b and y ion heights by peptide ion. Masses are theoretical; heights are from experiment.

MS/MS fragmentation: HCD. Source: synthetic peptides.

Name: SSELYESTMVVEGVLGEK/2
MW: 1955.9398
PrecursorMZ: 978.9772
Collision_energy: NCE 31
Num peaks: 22
147.113 12 y1
175.071 18 b2
276.155 4 y2
304.114 100 b3
333.177 43 y3
417.198 54 b4
446.261 54 y4
545.329 12 y5
580.261 17 b5
602.351 60 y6
709.304 13 b6
731.393 55 y7
796.336 2 b7
830.462 66 y8
897.384 2 b8
929.530 52 y9
1060.571 37 y10
1127.493 2 b10
1161.618 36 y11
1248.650 56 y12
1377.693 43 y13
1540.756 24 y14

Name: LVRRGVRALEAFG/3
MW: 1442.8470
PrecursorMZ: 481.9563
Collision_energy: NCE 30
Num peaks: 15
223.108 41 y2
263.185 5 b4(2+)
291.695 1 b5(2+)
294.145 1 y3
341.230 1 b6(2+)
419.280 4 b7(2+)
454.799 2 b8(2+)
511.341 4 b9(2+)
538.304 1 y10(2+)
575.862 45 b10(2+)
611.381 100 b11(2+)
616.355 1 y11(2+)
665.889 2 y12(2+)
684.915 10 b12(2+)
919.500 1 y9

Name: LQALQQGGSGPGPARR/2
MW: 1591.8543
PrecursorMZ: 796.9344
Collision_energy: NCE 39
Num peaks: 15
175.119 33 y1
242.150 90 b2
313.187 100 b3
426.271 10 b4
499.310 5 y4
520.273 7 y11(2+)
640.845 11 y13(2+)
676.363 13 y14(2+)
710.406 4 y7
740.392 8 y15(2+)
797.438 78 y8
911.481 8 y10
1039.539 5 y11
1167.598 7 y12
1351.719 5 y14

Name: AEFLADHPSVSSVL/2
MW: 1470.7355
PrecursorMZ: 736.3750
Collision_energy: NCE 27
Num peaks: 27
132.102 29 y1
201.087 53 b2
231.170 36 y2
318.202 1 y3
348.155 47 b3
405.234 4 y4
461.239 17 b4
484.727 3 b9(2+)
532.277 7 b5
534.261 18 b10(2+)
577.777 8 b11(2+)
621.293 11 b12(2+)
647.304 3 b6
670.828 6 b13(2+)
688.388 8 y7
784.362 28 b7
825.446 3 y8
881.415 3 b8
940.473 11 y9
968.447 12 b9
1011.511 29 y10
1067.516 38 b10
1124.595 14 y11
1154.548 25 b11
1241.580 100 b12
1271.663 15 y12
1340.648 28 b13

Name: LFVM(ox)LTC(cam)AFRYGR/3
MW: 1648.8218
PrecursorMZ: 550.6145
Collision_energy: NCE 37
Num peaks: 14
175.119 47 y1
232.140 9 y2
261.160 57 b2
360.228 6 b3
385.209 6 y6(2+)
395.204 17 y3
465.224 11 y7(2+)
515.748 51 y8(2+)
551.305 17 y4
572.290 100 y9(2+)
645.808 55 y10(2+)
695.342 34 y11(2+)
698.373 6 y5
768.876 9 y12(2+)

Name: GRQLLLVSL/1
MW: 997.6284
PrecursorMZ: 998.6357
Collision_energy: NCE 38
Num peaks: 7
214.130 100 b2
342.188 39 b3
455.272 39 b4
568.357 52 b5
681.441 77 b6
780.509 68 b7
867.541 29 b8